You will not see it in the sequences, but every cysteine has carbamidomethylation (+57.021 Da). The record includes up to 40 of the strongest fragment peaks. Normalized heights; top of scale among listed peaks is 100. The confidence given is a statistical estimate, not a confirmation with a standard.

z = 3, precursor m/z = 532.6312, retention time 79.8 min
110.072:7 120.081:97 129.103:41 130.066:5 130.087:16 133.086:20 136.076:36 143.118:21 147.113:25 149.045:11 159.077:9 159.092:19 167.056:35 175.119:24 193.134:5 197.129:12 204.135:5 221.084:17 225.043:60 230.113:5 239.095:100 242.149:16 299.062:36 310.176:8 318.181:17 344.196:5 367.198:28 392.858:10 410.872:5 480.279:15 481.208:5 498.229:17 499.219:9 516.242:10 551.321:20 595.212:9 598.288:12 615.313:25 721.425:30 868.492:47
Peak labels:
mz,ion
147.113,y(1) +K
310.176,y(2) +Y
367.198,y(3) +G
480.279,y(4) +L
551.321,y(5) +A
721.425,y(7) +GL
868.492,y(8) +F
159.077,b(2) +TG
230.113,b(3) +A
516.242,b(6) +ATN
615.313,b(7) +V
129.103,y(1)-H2O
130.087,y(1)-NH3
498.229,b(6)-H2O
499.219,b(6)-NH3
598.288,b(7)-NH3
242.149,internal-GLA
318.181,internal-IFG
120.081,immonium F
136.076,immonium Y
ID: TGAATNVIFGLALGYK (prob. 0.99)
Formula: C74H118N18O21
Calculated monoisotopic mass: 1594.8719 Da
Matched intensity: 54%
Backbone bonds with an ion: 11 of 15
Measured neutral mass: 1594.872 Da

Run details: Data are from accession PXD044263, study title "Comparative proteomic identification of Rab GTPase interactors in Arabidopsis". Derived from Arabidopsis thaliana. Experimental condition: strain: Col-0; material: roots; treatment: naphthyl acetic acid; dose: 5 µM; time: 3 days after treatment (17 days growth); medium: 0.3x Murashige and Skoog, 1% sucrose, liquid; extract: anti-GFP co-immunoprecipitation of crosslinked microsomes. For digestion, trypsin was used. Recorded on Q Exactive.